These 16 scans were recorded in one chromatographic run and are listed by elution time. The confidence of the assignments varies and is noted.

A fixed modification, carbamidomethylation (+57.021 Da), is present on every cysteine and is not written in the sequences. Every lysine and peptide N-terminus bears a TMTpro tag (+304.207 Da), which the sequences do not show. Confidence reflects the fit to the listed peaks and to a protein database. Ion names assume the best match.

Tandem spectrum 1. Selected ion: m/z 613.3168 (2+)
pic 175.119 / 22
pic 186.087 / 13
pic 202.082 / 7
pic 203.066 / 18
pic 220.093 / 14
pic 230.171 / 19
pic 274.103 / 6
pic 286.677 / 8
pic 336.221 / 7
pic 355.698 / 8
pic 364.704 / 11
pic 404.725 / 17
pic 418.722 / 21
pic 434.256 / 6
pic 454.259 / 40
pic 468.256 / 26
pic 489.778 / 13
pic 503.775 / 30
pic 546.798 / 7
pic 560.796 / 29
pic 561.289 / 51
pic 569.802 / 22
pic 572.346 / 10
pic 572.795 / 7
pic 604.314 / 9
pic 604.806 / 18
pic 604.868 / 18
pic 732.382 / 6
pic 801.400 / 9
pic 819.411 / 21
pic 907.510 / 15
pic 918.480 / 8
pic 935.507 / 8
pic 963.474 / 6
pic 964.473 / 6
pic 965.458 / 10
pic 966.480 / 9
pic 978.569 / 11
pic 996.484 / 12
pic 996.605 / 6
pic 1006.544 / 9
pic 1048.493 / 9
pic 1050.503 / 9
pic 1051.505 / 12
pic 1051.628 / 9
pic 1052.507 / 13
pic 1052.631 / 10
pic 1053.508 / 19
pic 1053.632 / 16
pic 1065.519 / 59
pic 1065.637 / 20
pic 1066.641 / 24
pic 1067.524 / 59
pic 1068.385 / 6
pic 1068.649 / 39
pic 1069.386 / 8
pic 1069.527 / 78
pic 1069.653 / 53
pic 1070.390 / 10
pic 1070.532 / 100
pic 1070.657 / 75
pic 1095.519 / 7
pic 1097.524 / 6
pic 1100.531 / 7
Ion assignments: nothing assigned
Match: no confident match
Precursor neutral mass: 1224.619 Da

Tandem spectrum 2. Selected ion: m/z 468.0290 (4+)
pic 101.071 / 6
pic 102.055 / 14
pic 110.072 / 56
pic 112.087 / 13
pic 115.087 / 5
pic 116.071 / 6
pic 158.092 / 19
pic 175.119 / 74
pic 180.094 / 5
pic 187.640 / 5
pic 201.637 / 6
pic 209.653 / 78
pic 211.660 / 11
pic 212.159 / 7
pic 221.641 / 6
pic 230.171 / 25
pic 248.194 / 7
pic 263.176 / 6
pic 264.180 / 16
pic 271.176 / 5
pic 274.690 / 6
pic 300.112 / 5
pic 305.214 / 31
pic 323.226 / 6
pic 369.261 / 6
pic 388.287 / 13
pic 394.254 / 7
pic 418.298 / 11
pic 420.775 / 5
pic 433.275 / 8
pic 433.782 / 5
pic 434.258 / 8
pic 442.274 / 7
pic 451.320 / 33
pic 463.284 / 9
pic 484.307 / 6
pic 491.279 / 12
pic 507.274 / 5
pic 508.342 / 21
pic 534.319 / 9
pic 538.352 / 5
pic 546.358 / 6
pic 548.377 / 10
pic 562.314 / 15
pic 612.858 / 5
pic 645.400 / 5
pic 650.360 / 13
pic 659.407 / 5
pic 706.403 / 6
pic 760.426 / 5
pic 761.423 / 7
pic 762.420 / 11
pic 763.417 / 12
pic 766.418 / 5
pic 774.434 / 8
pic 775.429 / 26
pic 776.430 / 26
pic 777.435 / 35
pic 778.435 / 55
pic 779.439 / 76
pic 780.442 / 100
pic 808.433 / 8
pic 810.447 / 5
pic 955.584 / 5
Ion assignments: 101.071 = imm Q | 102.055 = imm E | 110.072 = imm H | 305.214 = intact tag | 369.261 = b1++ | 433.782 = b2++ | 451.320 = y1 | 484.307 = b3++ | 508.342 = y2 | 612.858 = b5++ | 645.400 = y3
Match: KETQEHGK (probable, 90%)
Modifications: only the fixed ones
Cleavages seen: 6 of 7
Precursor neutral mass: 1868.087 Da
Residues whose order the peaks leave open: Q4-E5

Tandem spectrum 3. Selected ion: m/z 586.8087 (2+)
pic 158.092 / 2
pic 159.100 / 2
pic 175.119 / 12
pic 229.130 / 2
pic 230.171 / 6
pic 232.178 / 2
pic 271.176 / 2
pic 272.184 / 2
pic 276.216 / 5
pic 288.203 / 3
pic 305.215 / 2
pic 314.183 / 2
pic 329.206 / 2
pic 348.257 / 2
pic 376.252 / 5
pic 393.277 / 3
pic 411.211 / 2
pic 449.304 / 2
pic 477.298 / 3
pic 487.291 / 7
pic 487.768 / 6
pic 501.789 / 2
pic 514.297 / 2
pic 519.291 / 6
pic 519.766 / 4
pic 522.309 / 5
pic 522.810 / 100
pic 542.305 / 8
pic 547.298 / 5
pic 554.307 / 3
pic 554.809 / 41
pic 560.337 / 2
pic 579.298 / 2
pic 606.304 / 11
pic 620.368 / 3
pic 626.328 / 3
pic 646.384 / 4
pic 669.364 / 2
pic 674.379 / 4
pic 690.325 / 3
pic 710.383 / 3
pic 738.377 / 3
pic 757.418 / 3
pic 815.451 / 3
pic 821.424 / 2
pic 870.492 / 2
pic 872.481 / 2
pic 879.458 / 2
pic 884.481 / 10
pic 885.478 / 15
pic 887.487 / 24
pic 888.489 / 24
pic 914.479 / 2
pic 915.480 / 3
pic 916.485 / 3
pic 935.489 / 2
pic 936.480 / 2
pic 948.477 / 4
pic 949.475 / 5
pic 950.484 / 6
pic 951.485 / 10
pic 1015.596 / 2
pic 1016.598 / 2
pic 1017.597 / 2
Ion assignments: 158.092 = y1-NH3 | 175.119 = y1 | 271.176 = y2-NH3 | 288.203 = y2 | 305.215 = intact tag | 348.257 = a1 | 376.252 = b1 | 449.304 = a2 | 477.298 = b2 | 554.809 = parent-CH4SO++ | 560.337 = b3-CH4SO | 674.379 = b4-CH4SO | 710.383 = a4 | 738.377 = b4
Match: ATM[Oxidation]NM[Oxidation]LR (favoured, 80%)
Precursor neutral mass: 1171.603 Da

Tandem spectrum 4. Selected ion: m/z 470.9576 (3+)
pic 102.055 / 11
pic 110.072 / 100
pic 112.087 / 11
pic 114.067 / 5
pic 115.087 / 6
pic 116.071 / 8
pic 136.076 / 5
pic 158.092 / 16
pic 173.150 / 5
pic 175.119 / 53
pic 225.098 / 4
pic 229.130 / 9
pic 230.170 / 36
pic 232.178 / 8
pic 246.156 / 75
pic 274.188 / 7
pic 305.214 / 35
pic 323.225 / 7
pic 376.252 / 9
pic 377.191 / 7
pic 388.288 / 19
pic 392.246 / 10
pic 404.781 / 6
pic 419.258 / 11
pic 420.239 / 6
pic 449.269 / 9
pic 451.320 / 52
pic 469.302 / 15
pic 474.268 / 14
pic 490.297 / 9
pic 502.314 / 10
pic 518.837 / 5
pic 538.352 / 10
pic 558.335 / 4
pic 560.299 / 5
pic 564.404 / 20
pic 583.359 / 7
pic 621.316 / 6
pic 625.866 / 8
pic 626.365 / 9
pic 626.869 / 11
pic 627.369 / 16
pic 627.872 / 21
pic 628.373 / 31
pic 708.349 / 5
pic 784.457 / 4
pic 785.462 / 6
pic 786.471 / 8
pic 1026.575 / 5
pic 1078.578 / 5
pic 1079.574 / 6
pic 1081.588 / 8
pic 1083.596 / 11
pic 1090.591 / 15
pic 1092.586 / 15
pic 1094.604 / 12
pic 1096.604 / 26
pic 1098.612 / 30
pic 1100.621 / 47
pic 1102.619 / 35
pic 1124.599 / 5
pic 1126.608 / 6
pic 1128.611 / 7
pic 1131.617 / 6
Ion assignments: 102.055 = imm E | 112.087 = imm R-NH3 | 158.092 = y1-NH3 | 175.119 = y1 | 229.130 = y2-NH3 | 246.156 = y2 | 305.214 = intact tag | 376.252 = b1 | 404.781 = b2++ | 469.302 = b3++ | 474.268 = y4 | 518.837 = b4++ | 583.359 = b5++
Match: AKEVEAR (probable, 90%)
Modifications: only the fixed ones
Cleavages seen: 6 of 6
Precursor neutral mass: 1409.851 Da
Residues whose order the peaks leave open: none

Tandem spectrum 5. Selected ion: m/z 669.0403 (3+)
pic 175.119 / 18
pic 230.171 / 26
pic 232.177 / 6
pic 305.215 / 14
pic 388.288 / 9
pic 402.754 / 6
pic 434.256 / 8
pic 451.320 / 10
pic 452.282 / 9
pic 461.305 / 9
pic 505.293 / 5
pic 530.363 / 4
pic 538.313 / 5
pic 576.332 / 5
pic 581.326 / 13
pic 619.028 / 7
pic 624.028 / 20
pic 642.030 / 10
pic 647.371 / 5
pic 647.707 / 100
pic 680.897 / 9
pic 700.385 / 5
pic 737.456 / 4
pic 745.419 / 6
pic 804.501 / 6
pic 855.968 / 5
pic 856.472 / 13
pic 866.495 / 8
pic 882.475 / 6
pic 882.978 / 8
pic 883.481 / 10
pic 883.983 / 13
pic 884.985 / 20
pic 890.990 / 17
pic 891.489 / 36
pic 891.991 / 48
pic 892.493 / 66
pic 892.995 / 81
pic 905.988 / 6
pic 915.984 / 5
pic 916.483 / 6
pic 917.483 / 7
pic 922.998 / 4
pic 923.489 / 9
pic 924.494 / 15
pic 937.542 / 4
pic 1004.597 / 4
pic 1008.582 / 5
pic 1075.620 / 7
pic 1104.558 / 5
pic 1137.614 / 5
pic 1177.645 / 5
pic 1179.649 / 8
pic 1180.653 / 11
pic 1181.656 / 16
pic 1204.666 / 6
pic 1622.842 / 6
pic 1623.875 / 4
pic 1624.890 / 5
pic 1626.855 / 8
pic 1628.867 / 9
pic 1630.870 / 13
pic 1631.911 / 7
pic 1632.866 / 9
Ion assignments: nothing assigned
Match: not identified
Precursor neutral mass: 2004.099 Da

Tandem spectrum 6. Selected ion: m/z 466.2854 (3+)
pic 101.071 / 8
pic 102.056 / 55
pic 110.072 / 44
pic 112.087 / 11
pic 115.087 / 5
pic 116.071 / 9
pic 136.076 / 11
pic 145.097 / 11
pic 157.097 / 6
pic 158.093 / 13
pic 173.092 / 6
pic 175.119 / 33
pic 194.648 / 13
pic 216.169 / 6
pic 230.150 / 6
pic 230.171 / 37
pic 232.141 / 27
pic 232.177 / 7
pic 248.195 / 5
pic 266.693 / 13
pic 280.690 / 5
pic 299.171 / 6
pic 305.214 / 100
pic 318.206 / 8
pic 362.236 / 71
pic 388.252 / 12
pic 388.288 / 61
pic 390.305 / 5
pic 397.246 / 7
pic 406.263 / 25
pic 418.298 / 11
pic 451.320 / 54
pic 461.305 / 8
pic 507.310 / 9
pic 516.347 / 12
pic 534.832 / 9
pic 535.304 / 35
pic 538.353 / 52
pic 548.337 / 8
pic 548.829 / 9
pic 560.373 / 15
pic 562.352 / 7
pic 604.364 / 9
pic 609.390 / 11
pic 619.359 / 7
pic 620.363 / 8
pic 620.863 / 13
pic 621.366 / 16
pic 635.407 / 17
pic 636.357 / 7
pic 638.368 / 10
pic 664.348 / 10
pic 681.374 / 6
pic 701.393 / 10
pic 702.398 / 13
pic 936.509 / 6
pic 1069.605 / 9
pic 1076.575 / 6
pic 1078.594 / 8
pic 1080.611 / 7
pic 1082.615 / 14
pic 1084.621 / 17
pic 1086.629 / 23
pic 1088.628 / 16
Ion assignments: 102.056 = imm E | 112.087 = imm R-NH3 | 158.093 = y1-NH3 | 175.119 = y1 | 232.141 = y2 | 305.214 = intact tag | 390.305 = a1 | 397.246 = y4++ | 418.298 = b1 | 604.364 = b3
Match: IADKEGR (uncertain, 45%)
Precursor neutral mass: 1395.834 Da

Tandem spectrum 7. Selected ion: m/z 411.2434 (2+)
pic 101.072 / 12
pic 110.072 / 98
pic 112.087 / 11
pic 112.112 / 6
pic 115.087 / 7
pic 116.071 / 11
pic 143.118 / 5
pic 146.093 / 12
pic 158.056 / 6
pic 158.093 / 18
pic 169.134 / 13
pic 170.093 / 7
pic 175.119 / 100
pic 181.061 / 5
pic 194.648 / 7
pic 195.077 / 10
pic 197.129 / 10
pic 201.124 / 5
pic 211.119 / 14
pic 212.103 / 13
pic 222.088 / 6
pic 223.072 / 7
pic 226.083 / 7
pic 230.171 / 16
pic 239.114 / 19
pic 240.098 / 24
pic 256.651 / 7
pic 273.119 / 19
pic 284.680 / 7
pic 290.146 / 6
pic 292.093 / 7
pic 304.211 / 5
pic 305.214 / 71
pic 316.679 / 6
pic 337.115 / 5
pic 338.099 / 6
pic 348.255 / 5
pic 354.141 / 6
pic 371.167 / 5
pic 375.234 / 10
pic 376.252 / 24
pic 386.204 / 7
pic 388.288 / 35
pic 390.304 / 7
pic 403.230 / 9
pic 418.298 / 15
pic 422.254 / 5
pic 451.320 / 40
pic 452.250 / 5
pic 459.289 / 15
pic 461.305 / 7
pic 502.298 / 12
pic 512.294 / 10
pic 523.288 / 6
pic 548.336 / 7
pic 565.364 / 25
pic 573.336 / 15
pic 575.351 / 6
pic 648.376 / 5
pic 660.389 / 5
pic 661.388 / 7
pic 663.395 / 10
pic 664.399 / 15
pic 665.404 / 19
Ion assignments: nothing assigned
Match: none found
Precursor neutral mass: 820.472 Da

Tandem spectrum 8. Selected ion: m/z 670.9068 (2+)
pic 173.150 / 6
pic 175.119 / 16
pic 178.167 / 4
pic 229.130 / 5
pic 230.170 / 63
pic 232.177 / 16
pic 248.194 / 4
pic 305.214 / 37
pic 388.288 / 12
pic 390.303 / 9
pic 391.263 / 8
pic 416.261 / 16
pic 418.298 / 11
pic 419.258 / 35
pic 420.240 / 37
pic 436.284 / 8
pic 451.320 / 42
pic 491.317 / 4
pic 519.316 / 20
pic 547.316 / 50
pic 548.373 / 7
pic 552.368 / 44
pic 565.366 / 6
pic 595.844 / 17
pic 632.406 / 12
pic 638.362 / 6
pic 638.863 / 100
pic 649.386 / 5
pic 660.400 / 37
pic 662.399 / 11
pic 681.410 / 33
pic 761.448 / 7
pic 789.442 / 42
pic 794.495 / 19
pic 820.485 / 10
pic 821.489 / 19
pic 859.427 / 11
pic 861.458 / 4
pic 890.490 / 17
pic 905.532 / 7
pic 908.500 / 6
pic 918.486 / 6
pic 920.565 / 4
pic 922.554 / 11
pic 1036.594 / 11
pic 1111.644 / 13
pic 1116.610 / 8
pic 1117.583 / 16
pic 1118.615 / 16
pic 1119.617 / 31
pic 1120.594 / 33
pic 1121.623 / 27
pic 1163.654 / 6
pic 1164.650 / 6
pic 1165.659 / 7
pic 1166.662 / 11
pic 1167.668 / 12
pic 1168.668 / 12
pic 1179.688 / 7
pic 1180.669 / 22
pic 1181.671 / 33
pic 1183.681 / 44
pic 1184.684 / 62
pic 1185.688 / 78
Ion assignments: 305.214 = intact tag | 391.263 = a1 | 419.258 = b1 | 451.320 = y1 | 519.316 = a3 | 547.316 = b3 | 552.368 = y2 | 632.406 = a4 | 660.400 = b4 | 681.410 = y3 | 761.448 = a5 | 789.442 = b5 | 794.495 = y4 | 890.490 = b6 | 905.532 = y6-NH3 | 922.554 = y6
Match: NAGLETK (outside chance, 30%); else NALGETK (outside chance, 5%)
The peaks leave doubt about the order of one residue pair.
Precursor neutral mass: 1339.799 Da

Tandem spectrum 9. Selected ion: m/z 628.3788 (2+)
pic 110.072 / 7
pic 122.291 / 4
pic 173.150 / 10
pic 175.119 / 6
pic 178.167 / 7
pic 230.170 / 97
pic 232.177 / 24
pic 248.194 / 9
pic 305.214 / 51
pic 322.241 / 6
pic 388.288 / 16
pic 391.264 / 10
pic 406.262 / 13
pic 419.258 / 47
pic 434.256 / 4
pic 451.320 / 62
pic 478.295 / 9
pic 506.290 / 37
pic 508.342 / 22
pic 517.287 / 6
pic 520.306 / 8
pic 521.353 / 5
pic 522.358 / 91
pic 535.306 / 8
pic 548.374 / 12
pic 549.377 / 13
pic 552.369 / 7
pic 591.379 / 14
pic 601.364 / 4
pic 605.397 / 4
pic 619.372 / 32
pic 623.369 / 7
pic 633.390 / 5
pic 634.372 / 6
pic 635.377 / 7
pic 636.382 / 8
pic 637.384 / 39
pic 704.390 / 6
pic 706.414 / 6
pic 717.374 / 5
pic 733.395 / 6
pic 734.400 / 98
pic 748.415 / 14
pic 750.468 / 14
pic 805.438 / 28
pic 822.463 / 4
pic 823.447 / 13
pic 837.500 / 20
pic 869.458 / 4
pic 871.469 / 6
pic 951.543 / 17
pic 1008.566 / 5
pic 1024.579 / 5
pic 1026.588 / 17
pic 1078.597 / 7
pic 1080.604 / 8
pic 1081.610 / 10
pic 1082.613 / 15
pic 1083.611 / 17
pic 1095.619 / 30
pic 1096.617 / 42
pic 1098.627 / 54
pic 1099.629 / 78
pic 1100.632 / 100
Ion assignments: nothing assigned
Match: unidentified
Precursor neutral mass: 1254.743 Da

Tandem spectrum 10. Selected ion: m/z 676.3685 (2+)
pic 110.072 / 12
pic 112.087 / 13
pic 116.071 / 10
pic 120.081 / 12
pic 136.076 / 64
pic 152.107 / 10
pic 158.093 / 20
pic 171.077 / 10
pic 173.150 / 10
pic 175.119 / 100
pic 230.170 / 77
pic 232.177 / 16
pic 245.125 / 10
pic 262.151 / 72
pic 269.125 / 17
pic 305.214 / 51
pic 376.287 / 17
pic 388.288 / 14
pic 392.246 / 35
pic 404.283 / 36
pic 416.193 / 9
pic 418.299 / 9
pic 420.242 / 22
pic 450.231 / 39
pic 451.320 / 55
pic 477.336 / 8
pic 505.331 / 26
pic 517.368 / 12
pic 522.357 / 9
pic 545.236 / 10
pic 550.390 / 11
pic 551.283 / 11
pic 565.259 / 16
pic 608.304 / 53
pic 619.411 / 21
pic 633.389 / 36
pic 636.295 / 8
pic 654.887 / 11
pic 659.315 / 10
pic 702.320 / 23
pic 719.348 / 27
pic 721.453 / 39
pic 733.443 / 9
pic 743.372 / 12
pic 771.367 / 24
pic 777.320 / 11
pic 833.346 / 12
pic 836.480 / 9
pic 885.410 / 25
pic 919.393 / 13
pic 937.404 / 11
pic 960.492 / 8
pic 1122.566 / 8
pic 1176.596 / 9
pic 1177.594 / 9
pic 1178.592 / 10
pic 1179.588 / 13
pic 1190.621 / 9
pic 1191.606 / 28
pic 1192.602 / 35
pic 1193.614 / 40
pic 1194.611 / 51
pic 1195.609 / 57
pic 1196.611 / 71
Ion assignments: 112.087 = imm R-NH3 | 158.093 = y1-NH3 | 175.119 = y1 | 245.125 = y2-NH3 | 262.151 = y2 | 305.214 = intact tag | 392.246 = b1 | 477.336 = a2 | 505.331 = b2 | 545.236 = internal PSCLS | 633.389 = b3 | 702.320 = y6-NH3 | 719.348 = y6 | 960.492 = y8
Match: SLQPSCLSR (favoured, 65%)
Precursor neutral mass: 1350.722 Da

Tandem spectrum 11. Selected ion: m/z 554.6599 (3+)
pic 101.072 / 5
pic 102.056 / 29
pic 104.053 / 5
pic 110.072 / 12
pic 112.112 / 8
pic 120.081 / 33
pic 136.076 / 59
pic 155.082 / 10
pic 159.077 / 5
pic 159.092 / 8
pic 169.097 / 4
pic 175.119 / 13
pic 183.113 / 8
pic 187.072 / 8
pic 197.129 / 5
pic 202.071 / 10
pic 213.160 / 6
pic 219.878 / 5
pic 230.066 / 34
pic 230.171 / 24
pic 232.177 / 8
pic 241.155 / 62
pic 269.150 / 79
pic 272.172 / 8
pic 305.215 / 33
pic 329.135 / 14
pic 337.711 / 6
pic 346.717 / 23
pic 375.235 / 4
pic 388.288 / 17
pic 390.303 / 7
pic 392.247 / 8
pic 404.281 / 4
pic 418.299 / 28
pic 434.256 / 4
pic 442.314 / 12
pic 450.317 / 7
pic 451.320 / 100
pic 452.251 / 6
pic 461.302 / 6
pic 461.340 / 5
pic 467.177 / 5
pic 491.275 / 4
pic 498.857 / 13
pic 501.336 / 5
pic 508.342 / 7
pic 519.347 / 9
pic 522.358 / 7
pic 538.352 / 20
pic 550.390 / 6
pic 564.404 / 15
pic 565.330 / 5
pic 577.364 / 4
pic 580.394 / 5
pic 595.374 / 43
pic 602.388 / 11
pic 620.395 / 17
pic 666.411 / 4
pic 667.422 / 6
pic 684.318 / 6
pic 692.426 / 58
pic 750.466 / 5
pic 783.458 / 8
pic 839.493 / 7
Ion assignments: 102.056 = imm E | 136.076 = imm Y | 305.215 = intact tag | 390.303 = a1 | 418.299 = b1 | 451.320 = y1 | 501.336 = b2-H2O | 519.347 = b2 | 564.404 = y2 | 602.388 = b3-H2O | 620.395 = b3 | 750.466 = y4 | 783.458 = b4
Match: ITTYEGELK (probable, 95%)
Modifications: only the fixed ones
Cleavages seen: 7 of 8
Precursor neutral mass: 1660.958 Da
Residues whose order the peaks leave open: G6-E7

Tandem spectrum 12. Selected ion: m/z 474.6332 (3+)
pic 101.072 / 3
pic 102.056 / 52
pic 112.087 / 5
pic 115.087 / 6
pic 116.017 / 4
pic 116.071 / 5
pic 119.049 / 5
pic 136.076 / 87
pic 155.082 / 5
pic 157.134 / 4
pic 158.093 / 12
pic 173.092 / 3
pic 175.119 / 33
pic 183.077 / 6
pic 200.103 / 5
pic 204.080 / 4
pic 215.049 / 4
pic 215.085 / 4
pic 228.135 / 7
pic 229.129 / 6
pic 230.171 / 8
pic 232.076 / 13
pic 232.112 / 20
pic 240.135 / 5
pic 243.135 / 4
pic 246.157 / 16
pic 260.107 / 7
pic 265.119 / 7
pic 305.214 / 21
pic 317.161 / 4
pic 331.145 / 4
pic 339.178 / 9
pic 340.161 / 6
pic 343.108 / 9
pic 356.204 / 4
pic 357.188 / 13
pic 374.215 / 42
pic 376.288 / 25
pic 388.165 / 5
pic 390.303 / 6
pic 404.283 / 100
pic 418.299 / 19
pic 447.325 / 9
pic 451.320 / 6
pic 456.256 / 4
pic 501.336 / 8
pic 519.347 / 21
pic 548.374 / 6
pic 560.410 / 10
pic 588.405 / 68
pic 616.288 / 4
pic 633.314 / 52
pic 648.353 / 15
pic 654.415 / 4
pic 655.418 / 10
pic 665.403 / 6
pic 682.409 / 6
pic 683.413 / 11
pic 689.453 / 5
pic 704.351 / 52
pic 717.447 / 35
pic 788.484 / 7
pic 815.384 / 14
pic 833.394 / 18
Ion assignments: nothing assigned
Match: unknown
Precursor neutral mass: 1420.878 Da
A peptide near this m/z would explain some peaks: VALEACVQAR [z=3] - 175.119 = y1 | 246.157 = y2 | 374.215 = y3 | 588.405 = b3 | 633.314 = y5 | 704.351 = y6 | 717.447 = b4 | 788.484 = b5 | 833.394 = y7

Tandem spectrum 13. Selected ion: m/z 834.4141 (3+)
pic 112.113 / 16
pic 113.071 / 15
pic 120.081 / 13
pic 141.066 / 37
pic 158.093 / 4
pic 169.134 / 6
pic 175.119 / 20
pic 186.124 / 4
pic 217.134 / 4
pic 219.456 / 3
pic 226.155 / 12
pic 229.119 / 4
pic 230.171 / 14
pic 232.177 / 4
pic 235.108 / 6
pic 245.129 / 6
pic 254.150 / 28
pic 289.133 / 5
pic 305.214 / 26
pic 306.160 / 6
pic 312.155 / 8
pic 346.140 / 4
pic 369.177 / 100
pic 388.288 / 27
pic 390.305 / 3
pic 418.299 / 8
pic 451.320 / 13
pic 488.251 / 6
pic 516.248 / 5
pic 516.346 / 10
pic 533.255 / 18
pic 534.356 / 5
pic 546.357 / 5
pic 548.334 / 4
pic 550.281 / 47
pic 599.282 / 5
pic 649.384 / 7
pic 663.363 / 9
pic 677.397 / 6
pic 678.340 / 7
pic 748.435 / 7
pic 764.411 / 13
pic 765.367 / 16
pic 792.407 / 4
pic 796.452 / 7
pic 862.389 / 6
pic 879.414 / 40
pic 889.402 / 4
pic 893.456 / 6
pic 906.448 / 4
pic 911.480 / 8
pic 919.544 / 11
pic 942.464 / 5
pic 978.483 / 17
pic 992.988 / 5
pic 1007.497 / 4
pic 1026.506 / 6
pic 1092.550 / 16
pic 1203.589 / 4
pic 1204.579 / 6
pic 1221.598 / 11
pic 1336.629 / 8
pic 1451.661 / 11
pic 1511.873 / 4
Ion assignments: nothing assigned
Match: no confident match
Precursor neutral mass: 2500.220 Da

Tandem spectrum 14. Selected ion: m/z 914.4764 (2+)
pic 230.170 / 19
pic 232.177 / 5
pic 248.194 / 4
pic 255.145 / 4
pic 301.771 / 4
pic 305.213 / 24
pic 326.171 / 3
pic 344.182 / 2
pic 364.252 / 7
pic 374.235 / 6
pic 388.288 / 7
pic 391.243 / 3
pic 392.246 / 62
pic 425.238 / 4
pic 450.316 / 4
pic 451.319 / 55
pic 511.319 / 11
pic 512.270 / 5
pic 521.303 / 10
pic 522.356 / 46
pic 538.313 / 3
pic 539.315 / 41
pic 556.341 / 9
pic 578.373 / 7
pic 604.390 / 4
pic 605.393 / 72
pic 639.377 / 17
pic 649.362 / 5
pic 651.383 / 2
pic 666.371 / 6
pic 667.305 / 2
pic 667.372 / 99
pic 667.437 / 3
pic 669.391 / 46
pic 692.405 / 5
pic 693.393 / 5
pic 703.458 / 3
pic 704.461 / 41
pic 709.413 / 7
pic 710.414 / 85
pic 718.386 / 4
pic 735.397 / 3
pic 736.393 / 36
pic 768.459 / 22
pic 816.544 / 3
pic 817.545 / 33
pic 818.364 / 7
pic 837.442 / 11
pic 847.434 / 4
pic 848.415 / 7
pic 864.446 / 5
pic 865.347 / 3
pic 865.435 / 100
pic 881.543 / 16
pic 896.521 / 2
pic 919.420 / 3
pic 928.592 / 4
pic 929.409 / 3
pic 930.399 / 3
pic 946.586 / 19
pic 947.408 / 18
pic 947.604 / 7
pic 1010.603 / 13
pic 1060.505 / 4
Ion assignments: nothing assigned
Match: unidentified
Precursor neutral mass: 1826.938 Da

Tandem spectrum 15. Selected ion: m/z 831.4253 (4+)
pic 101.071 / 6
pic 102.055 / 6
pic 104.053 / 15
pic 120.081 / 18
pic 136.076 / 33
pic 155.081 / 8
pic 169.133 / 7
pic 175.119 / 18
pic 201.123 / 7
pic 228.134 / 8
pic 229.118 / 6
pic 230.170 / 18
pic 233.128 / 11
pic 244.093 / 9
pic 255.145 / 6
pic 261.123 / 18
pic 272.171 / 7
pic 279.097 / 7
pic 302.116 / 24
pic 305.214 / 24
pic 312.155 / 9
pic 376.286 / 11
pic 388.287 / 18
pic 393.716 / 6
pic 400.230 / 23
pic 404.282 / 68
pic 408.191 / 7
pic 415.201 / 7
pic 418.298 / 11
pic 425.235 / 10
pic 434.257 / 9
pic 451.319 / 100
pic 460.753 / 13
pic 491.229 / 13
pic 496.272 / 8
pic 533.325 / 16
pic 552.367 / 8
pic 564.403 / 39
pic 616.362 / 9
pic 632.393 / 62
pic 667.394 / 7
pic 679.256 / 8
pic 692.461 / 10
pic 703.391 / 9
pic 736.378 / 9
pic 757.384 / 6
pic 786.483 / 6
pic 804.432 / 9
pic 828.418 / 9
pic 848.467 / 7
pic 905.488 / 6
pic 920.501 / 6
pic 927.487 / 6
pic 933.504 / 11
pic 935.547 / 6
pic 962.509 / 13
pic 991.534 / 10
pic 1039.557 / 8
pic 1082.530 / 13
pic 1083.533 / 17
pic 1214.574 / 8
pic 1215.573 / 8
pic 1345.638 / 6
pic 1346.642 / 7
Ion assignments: nothing assigned
Match: no confident match
Precursor neutral mass: 3321.672 Da
A peptide near this m/z would explain some peaks: VPDSTYDMIGGLDQQIK [z=3] - 451.319 = y1 | 564.403 = y2 | 616.362 = b3 | 692.461 = y3 | 703.391 = b4 | 935.547 = y5 | 1082.530 = b7

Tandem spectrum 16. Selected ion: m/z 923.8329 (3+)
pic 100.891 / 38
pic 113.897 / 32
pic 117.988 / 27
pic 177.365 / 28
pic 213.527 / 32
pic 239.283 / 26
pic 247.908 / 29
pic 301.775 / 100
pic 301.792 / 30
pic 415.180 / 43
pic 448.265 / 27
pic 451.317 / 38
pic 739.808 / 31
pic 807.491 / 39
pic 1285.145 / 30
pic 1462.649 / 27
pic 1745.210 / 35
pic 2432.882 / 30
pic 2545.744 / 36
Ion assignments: nothing assigned
Match: no confident match
Precursor neutral mass: 2768.477 Da

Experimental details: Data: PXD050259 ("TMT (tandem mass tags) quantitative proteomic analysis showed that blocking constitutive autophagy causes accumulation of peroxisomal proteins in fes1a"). Species: Arabidopsis thaliana. The sample: material: seedlings; medium: MS solid medium. Proteolysis was carried out with trypsin. Spectra were recorded on Q Exactive HF using HCD fragmentation.